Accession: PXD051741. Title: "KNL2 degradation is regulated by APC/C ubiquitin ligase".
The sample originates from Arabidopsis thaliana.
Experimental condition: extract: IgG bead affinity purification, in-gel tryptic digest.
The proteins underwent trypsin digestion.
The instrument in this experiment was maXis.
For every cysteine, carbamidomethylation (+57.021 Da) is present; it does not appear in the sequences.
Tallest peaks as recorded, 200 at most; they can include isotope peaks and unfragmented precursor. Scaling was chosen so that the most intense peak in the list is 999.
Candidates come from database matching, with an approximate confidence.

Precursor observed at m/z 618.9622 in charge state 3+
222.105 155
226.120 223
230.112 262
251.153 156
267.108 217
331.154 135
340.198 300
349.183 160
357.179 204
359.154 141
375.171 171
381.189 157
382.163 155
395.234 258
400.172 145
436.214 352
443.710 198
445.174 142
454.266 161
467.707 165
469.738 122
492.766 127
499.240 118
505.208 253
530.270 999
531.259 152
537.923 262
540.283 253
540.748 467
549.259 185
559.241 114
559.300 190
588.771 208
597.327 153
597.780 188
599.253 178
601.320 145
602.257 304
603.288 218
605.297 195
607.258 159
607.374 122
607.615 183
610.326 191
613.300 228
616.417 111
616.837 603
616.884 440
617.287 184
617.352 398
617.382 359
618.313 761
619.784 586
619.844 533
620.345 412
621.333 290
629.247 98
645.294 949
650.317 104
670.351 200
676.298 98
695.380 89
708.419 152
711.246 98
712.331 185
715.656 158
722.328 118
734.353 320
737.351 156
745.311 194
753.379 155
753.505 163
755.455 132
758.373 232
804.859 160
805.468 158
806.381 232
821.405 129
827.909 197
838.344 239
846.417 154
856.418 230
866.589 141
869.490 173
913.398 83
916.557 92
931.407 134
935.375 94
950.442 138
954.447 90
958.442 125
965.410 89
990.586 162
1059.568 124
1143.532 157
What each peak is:
530.270	y5
645.294	y6 +D
758.373	y7 +I
1143.532	y11
737.351	y14^2 +SDK
712.331	b6
549.259	b10^2
540.748	b10-NH3^2
Top hit: FPHSDKPSNSIDPSGNR
Match probability: 90%
Modified residues: none
Formula: C78H119N25O28
Calculated monoisotopic mass: 1853.8656 Da
Precursor mass error: -0.5 ppm
Share of listed intensity explained: 16%
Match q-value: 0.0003
Order not shown by the fragments: F1-H3, S4-K6, P7-S10, P13-R17